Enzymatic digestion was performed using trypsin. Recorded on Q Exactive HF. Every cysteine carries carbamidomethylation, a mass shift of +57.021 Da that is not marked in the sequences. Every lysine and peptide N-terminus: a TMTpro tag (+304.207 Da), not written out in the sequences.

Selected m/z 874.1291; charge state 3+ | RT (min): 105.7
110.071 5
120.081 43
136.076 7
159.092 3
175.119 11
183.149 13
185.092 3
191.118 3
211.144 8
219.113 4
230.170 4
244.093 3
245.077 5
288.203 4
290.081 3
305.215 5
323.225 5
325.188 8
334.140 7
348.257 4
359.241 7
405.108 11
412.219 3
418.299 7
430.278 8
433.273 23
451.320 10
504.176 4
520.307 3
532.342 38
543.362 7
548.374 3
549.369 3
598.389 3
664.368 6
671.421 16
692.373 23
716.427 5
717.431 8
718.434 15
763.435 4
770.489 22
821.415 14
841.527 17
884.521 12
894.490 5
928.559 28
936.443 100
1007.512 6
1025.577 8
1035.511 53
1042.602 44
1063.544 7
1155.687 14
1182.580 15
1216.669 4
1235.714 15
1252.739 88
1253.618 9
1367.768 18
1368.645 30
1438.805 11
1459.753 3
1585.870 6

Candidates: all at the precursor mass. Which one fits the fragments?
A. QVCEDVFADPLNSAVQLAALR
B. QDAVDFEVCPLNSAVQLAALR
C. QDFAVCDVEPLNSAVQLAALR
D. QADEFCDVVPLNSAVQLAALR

Option A.

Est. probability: 99%
Ions assigned:
| m/z | ion |
|---|---|
| 120.081 | immonium F |
| 175.119 | y1 |
| 183.149 | internal-PL-28 |
| 191.118 | internal-FA-28 |
| 211.144 | internal-PL |
| 219.113 | internal-FA |
| 245.077 | internal-ED |
| 288.203 | y2 |
| 290.081 | internal-CE |
| 305.215 | intact tag |
| 325.188 | internal-PLN |
| 334.140 | internal-FAD |
| 359.241 | y3 |
| 405.108 | internal-CED |
| 412.219 | internal-PLNS |
| 430.278 | y4 |
| 433.273 | b1 |
| 504.176 | internal-VCED |
| 532.342 | b2 |
| 543.362 | y5 |
| 671.421 | y6 |
| 692.373 | b3 |
| 770.489 | y7 |
| 821.415 | b4 |
| 841.527 | y8 |
| 928.559 | y9 |
| 936.443 | b5 |
| 1007.512 | a6 |
| 1025.577 | y10-17 |
| 1035.511 | b6 |
| 1042.602 | y10 |
| 1155.687 | y11 |
| 1182.580 | b7 |
| 1235.714 | y12-17 |
| 1252.739 | y12 |
| 1253.618 | b8 |
| 1367.768 | y13 |
| 1368.645 | b9 |
| 1438.805 | y14 |
| 1585.870 | y15 |